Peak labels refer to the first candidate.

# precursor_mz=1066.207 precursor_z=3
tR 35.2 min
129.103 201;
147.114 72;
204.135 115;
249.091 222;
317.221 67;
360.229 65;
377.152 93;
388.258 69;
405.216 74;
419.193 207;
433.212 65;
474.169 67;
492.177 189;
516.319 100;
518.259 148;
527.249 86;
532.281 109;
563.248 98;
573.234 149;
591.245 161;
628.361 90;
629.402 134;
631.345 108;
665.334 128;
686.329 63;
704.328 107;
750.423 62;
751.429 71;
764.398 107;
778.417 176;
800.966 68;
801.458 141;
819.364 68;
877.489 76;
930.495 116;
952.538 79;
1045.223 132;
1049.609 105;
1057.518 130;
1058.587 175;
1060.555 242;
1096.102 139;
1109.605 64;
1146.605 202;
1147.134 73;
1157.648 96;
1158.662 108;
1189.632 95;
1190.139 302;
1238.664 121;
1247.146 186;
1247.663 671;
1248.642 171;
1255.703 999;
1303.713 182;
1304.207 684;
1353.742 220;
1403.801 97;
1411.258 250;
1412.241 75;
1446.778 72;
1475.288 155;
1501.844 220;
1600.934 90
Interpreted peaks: y1-H2O at 129.103 | y1 at 147.114 | y2 at 204.135 | b2 at 249.091 | y3 at 317.221 | b4 at 377.152 | y4 at 388.258 | b5-H2O at 474.169 | b5 at 492.177 | y6 at 516.319 | b6-CH4SO at 527.249 | b6-H2O at 573.234 | b6 at 591.245 | y7 at 629.402 | b7-H2O at 686.329 | b7 at 704.328 | y9 at 801.458 | b8 at 819.364 | y10 at 930.495 | y11 at 1058.587 | y12 at 1157.648 | y23 2+ at 1189.632 | y24 2+ at 1247.146 | y25 2+ at 1303.713 | y14 at 1403.801
Suggested sequence: M(ox)TGADVIDSTSDDEKIVFVVKEGDIGAAIGK (99%)
PTMs: oxidation on M1; Elemental formula: C137H226N34O51S; Share of listed intensity explained: 30%; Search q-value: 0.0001; Taxon: Methanococcus maripaludis; Neutral mass: 3195.599 Da; Order not fixed by the main ion series: M1-T2, G3-A4, S9-V17, F18-V19, G23-D24, G26-A27
Likely interfering peptide: IDGFVVFVPNAEKGSVINVK (2+, m/z 1066.60): y3 at 360.229 | b4 at 433.212 | b5 at 532.281 | b6 at 631.345 | b7 at 778.417 | b8 at 877.489 | y12 at 1255.703 | y14 at 1501.844

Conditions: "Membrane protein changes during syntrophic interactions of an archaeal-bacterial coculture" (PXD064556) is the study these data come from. Organisms in this study: Nitratidesulfovibrio vulgaris str. Hildenborough and Methanococcus maripaludis S2. Recorded for this sample: treatment: monoculture; material: whole cells; medium: CCMA medium, anaerobic, 37 °C; time: stationary phase. The enzyme used for digestion was trypsin. Fragmentation: HCD; instrument: Orbitrap Exploris 480.